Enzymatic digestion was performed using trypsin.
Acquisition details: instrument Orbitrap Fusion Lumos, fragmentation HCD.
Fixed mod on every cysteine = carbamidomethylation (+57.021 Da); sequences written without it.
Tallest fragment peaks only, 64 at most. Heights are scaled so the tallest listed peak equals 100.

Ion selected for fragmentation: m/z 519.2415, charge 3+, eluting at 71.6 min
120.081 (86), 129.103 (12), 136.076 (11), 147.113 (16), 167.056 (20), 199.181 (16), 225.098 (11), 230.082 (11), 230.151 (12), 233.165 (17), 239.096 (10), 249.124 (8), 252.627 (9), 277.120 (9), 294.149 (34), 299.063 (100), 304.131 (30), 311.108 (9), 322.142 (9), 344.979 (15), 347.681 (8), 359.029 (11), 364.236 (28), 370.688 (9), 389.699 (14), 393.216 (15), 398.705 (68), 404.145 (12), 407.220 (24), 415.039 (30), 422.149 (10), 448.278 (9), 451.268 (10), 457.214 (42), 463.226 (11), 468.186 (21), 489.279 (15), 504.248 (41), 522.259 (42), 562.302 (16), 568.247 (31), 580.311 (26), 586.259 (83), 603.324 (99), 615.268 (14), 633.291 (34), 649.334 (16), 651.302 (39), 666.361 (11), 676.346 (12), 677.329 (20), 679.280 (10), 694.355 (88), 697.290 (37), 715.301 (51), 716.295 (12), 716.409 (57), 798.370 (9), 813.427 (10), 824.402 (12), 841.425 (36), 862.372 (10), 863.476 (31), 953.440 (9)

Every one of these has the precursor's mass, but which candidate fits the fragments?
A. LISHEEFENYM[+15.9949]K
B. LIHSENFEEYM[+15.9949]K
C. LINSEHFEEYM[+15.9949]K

Pick B, LIHSENFEEYM[+15.9949]K.

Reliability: almost certain, 99%
What each peak is: 120.081 -> imm. F, 129.103 -> y1-H2O, 136.076 -> imm. Y, 147.113 -> y1, 199.181 -> a2, 225.098 -> internal-HS, 230.151 -> y2-CH4SO, 277.120 -> y2-NH3, 294.149 -> y2, 311.108 -> internal-YM[+15.9949], 347.681 -> b6(2+), 364.236 -> b3, 393.216 -> y3-CH4SO, 451.268 -> b4, 457.214 -> y3, 468.186 -> internal-HSEN, 522.259 -> y4-CH4SO, 562.302 -> b5-H2O, 568.247 -> y4-H2O, 580.311 -> b5, 586.259 -> y4, 651.302 -> y5-CH4SO, 666.361 -> a6, 676.346 -> b6-H2O, 677.329 -> b6-NH3, 694.355 -> b6, 697.290 -> y5-H2O, 715.301 -> y5, 798.370 -> y6-CH4SO, 813.427 -> a7, 824.402 -> b7-NH3, 841.425 -> b7, 862.372 -> y6, 953.440 -> b8-NH3